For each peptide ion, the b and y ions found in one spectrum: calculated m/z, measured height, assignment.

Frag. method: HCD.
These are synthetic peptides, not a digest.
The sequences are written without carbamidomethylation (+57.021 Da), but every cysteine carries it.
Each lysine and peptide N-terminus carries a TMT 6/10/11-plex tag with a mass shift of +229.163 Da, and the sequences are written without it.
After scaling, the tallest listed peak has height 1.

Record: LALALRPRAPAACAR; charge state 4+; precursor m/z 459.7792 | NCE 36
175.119 → 1.000 [y1]
203.597 → 0.020 [y3++]
246.156 → 0.110 [y2]
323.160 → 0.130 [y6++]
343.254 → 0.360 [b1]
374.255 → 0.460 [b8+++]
397.934 → 0.040 [b9+++]
406.187 → 0.300 [y3]
414.291 → 0.720 [b2]
430.285 → 0.040 [b10+++]
434.303 → 0.170 [b6++]
453.964 → 0.030 [b11+++]
474.942 → 0.060 [y13+++]
477.224 → 0.470 [y4]
477.643 → 0.140 [b12+++]
485.256 → 0.730 [y9++]
498.621 → 0.200 [y14+++]
527.375 → 0.490 [b3]
530.987 → 0.150 [b13+++]
548.261 → 0.430 [y5]
554.666 → 0.080 [b14+++]
560.879 → 0.040 [b8++]
598.413 → 0.350 [b4]
645.314 → 0.400 [y6]
711.497 → 0.050 [b5]
716.351 → 0.170 [y7]
747.428 → 0.120 [y14++]

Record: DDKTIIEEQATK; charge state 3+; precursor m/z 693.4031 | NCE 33
338.713 → 0.010 [y4++]
345.197 → 0.140 [b1]
376.276 → 0.410 [y1]
409.245 → 0.090 [b3++]
459.768 → 0.370 [b4++]
460.224 → 0.370 [b2]
477.323 → 0.660 [y2]
516.310 → 0.980 [b5++]
548.361 → 0.660 [y3]
572.853 → 0.780 [b6++]
637.374 → 1.000 [b7++]
676.419 → 0.470 [y4]
701.895 → 0.920 [b8++]
765.924 → 0.650 [b9++]
801.443 → 0.410 [b10++]
805.462 → 0.390 [y5]
809.993 → 0.410 [y10++]
851.967 → 0.100 [b11++]
867.506 → 0.170 [y11++]
918.530 → 0.070 [b4]
934.504 → 0.430 [y6]
1031.614 → 0.080 [b5]
1047.588 → 0.300 [y7]
1144.698 → 0.070 [b6]
1160.672 → 0.070 [y8]
1261.720 → 0.020 [y9]
1273.740 → 0.060 [b7]
1402.783 → 0.060 [b8]

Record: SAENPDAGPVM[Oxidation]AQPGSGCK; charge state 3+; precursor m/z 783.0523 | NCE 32
376.276 → 0.070 [y1]
388.239 → 0.020 [b2]
417.721 → 0.340 [y6++]
517.282 → 0.050 [b3]
536.306 → 0.050 [y2]
593.328 → 0.100 [y3]
631.325 → 0.200 [b4]
680.360 → 0.060 [y4]
737.381 → 0.090 [y5]
834.434 → 1.000 [y6]
843.405 → 0.190 [b6]
914.442 → 0.260 [b7]
962.493 → 0.040 [y7]
971.463 → 0.340 [b8]
1033.530 → 0.060 [y8]
1167.584 → 0.080 [b10]
1180.565 → 0.020 [y9]
1314.620 → 0.010 [b11]
1513.715 → 0.010 [b13]

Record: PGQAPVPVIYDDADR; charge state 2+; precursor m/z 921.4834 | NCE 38
175.119 → 1.000 [y1]
290.146 → 0.050 [y2]
327.223 → 0.020 [b1]
361.183 → 0.820 [y3]
384.244 → 0.250 [b2]
476.210 → 0.750 [y4]
512.303 → 0.940 [b3]
583.340 → 0.700 [b4]
591.237 → 0.070 [y5]
680.393 → 0.140 [b5]
754.300 → 0.070 [y6]
779.461 → 0.470 [b6]
867.384 → 0.050 [y7]
975.582 → 0.140 [b8]
1063.505 → 0.180 [y9]
1088.667 → 0.040 [b9]
1259.627 → 0.230 [y11]
1330.664 → 0.060 [y12]
1366.757 → 0.020 [b11]
1481.784 → 0.020 [b12]

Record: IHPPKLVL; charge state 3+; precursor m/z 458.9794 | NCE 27
240.660 → 0.040 [b2++]
289.187 → 0.020 [b3++]
343.254 → 0.090 [b1]
344.254 → 0.010 [y3]
399.786 → 0.010 [y5++]
448.313 → 1.000 [y6++]
480.313 → 0.620 [b2]
516.342 → 0.030 [b5++]
516.842 → 0.030 [y7++]
572.884 → 0.030 [b6++]
622.418 → 0.020 [b7++]
701.512 → 0.010 [y4]
798.565 → 0.050 [y5]
895.618 → 0.030 [y6]

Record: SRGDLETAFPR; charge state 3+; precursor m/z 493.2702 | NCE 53
175.119 → 0.540 [y1]
210.124 → 0.050 [y3++]
237.155 → 0.150 [b2++]
265.666 → 0.040 [b3++]
272.172 → 0.390 [y2]
317.202 → 0.140 [b1]
323.180 → 1.000 [b4++]
379.722 → 0.090 [b5++]
419.240 → 0.120 [y3]
444.243 → 0.360 [b6++]
490.277 → 0.140 [y4]
494.767 → 0.060 [b7++]
530.325 → 0.030 [b3]
591.325 → 0.130 [y5]
645.352 → 0.100 [b4]
720.367 → 0.050 [y6]
758.436 → 0.020 [b5]
833.452 → 0.040 [y7]
887.478 → 0.060 [b6]